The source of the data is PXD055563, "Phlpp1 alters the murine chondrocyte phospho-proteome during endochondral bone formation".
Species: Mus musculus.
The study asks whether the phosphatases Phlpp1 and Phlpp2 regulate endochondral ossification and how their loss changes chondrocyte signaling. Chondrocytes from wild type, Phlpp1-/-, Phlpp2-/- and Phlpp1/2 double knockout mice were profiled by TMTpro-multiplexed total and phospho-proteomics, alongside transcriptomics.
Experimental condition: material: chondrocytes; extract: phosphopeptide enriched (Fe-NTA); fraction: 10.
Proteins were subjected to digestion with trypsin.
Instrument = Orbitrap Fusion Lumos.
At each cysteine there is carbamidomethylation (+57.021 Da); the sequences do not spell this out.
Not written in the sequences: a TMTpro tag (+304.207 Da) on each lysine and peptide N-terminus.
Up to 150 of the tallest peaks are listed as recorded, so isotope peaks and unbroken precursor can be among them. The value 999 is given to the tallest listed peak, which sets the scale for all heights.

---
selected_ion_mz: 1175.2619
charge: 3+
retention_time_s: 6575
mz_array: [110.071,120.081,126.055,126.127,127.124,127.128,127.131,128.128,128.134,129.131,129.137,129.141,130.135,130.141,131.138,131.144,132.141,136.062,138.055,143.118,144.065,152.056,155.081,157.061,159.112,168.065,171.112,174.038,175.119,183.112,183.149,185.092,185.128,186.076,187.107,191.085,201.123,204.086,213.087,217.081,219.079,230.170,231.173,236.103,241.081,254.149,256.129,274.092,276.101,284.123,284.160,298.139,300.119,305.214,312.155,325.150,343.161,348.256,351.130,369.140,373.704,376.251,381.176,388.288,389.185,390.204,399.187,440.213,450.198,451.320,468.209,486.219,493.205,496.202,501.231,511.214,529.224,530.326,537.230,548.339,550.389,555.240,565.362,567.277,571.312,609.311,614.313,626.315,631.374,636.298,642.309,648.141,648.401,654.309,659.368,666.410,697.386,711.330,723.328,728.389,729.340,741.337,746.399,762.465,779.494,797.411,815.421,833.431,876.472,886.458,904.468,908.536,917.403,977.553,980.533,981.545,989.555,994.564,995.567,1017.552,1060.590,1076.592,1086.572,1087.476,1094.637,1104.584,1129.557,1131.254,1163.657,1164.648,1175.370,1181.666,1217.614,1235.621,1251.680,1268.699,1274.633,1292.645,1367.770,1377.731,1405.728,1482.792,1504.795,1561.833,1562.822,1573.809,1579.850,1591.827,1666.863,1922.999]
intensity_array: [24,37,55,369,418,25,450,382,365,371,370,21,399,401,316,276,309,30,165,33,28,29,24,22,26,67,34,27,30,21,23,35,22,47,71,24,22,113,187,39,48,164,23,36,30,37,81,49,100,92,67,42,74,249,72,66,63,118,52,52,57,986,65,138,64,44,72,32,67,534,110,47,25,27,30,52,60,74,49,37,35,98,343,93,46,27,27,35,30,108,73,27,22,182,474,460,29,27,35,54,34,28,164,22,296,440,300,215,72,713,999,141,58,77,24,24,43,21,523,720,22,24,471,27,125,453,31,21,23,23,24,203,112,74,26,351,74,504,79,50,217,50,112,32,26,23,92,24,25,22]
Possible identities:
1. APGESSAISMGIVSVSS(+79.97)PDVSSVSELTNK: leaning
2. APGESSAISMGIVSVS(+79.97)SPDVSSVSELTNK: doubtful
3. APGESSAISMGIVS(+79.97)VSSPDVSSVSELTNK: doubtful
The site of the modification is ambiguous.
From protein: E3 ubiquitin-protein ligase HECTD1 (Hectd1, Q69ZR2) | Observed mass: 3522.764 Da
Ion assignments under the best match:
- reporter ion, 126.127
- reporter ion, 127.124
- reporter ion, 127.128
- reporter ion, 127.131
- reporter ion, 128.128
- reporter ion, 128.134
- reporter ion, 129.131
- reporter ion, 129.137
- reporter ion, 129.141
- reporter ion, 130.135
- reporter ion, 130.141
- reporter ion, 131.138
- reporter ion, 131.144
- reporter ion, 132.141
- int GI-CO, 143.118
- int PG, 155.081
- int VS-CO, 159.112
- int GI, 171.112
- int IS-H2O, 183.112
- int PD-CO, 185.092
- int AI, 185.128
- int VS, 187.107
- int SM-CO, 191.085
- int IS, 201.123
- int PD, 213.087
- int ES, 217.081
- int SM, 219.079
- int SMG, 276.101
- int PGE, 284.123
- tag ion, 305.214
- int PDV, 312.155
- a1, 348.256
- b1, 376.251
- int ISMG, 389.185
- int PDVS, 399.187
- y1, 451.320
- int PDVSS, 486.219
- int PGESSA, 529.224
- b3, 530.326
- y2-NH3, 548.339
- y2, 565.362
- a4, 631.374
- y3-H2O, 648.401
- b4, 659.368
- y3, 666.410
- b5-H2O, 728.389
- b5, 746.399
- y4-NH3, 762.465
- y4, 779.494
- b6-H2O, 815.421
- b6, 833.431
- a7, 876.472
- b7-H2O, 886.458
- b7, 904.468
- y5, 908.536
- y6-H2O, 977.553
- a8, 989.555
- y6, 995.567
- b8, 1017.552
- a9, 1076.592
- b9-H2O, 1086.572
- y7, 1094.637
- b9, 1104.584
- y8-H2O, 1163.657
- y8, 1181.666
- b10-H2O, 1217.614
- b10, 1235.621
- y9-NH3, 1251.680
- y9, 1268.699
- b11-H2O, 1274.633
- b11, 1292.645
- y10, 1367.770
- a12, 1377.731
- b12, 1405.728
- y11, 1482.792
- b13, 1504.795
- y12-H2O, 1561.833
- b14-H2O, 1573.809
- y12, 1579.850
- b14, 1591.827